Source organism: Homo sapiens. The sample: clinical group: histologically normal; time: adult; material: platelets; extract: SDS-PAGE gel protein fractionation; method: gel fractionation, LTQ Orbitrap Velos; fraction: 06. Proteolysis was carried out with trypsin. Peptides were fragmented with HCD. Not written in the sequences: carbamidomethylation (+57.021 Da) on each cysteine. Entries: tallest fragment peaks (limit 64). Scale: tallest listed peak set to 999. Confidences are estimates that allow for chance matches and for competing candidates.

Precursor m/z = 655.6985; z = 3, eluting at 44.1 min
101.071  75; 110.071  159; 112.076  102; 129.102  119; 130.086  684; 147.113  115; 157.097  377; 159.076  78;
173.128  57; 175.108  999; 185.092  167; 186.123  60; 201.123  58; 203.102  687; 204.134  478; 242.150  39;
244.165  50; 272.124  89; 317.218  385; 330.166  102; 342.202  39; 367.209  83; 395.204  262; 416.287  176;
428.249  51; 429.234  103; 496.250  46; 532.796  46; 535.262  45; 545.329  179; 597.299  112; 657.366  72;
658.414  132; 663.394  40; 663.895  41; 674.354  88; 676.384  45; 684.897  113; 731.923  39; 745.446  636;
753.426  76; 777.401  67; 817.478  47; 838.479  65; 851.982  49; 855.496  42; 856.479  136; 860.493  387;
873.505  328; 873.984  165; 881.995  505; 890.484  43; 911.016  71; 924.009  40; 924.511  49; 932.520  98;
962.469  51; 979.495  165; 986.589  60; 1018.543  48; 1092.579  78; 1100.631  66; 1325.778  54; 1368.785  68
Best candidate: TTSGIHPK(carb)NIQSLEVIGK
Estimated probability: 99%
Mods: carbamylation on K8
Elemental formula: C85H145N25O28
Calculated mass: 1964.0691 Da
Backbone bonds with an ion: 15 of 17
Source protein: Platelet basic protein (PPBP, P02775)
Residues: 68-85
Organism: Homo sapiens
Identified fragments:
147.113	y1
204.134	y2
317.218	y3
416.287	y4
545.329	y5
658.414	y6
745.446	y7
873.505	y8
986.589	y9
1100.631	y10
1368.785	y12
684.897	y12(2+)
753.426	y13(2+)
838.479	y15(2+)
881.995	y16(2+)
932.520	y17(2+)
203.102	b2
597.299	b6
979.495	b9
1092.579	b10
129.102	y1-18
130.086	y1-17
186.123	y2-18
855.496	y8-18
856.479	y8-17
428.249	y8-18(2+)
676.384	y12-17(2+)
924.009	y17-17(2+)
185.092	b2-18
272.124	b3-18
962.469	b9-17
175.108	a2
173.128	int SL-28
201.123	int SL
242.150	int IQ
330.166	int SLE
342.202	int LEV
395.204	int SGIH
429.234	int SLEV
101.071	imm(Q)
110.071	imm(H)
924.511	y17-17(2+) iso1